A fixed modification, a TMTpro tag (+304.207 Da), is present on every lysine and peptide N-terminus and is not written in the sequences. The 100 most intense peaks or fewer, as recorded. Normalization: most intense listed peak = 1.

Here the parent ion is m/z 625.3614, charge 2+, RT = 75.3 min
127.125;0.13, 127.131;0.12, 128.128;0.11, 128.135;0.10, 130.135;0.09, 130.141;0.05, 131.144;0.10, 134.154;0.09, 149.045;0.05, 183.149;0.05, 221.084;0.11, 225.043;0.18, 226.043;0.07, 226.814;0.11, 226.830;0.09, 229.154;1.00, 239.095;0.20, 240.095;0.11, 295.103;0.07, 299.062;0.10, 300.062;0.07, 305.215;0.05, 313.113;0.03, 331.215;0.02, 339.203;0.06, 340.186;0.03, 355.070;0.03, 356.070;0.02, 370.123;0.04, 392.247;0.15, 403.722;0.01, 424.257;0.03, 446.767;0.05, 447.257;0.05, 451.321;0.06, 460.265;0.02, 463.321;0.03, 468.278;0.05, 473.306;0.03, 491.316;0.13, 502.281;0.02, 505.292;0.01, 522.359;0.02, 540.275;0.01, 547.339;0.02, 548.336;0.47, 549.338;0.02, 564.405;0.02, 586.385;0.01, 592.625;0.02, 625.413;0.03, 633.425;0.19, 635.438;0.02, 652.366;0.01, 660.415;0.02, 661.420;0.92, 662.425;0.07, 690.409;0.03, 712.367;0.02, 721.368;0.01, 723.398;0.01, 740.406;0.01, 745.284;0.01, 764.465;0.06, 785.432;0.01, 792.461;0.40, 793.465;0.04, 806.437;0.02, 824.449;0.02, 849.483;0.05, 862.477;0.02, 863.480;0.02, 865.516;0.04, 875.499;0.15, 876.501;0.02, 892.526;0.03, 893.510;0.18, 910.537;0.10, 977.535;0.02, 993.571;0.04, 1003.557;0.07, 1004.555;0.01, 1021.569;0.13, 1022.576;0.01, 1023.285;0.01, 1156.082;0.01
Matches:
1. SVGLMTQPI, almost certain, 99%
Modifications: only the fixed ones
Elemental formula: C49[13C]7H97N11[15N]2O16S
Precursor mass error: +0.8 ppm
Cleavages seen: 7 of 8
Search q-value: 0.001
Measured neutral mass: 1248.708 Da
Order not shown by the fragments: P8-I9
Fragment assignments:
  127.125 reporter ion
  127.131 reporter ion
  128.128 reporter ion
  128.135 reporter ion
  130.135 reporter ion
  130.141 reporter ion
  131.144 reporter ion
  134.154 reporter ion
  229.154 y2
  305.215 intact tag
  339.203 y3-H2O
  340.186 y3-NH3
  392.247 b1
  463.321 a2
  473.306 b2-H2O
  491.316 b2
  548.336 b3
  549.338 b3 isotope
  633.425 a4
  661.420 b4
  662.425 b4 isotope
  764.465 a5
  792.461 b5
  793.465 b5 isotope
  865.516 a6
  875.499 b6-H2O
  876.501 b6-H2O isotope
  893.510 b6
  993.571 a7
  1003.557 b7-H2O
  1004.555 b7-H2O isotope
  1021.569 b7
  1022.576 b7 isotope

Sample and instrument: Enzyme: trypsin. Spectra were acquired on Orbitrap Fusion Lumos.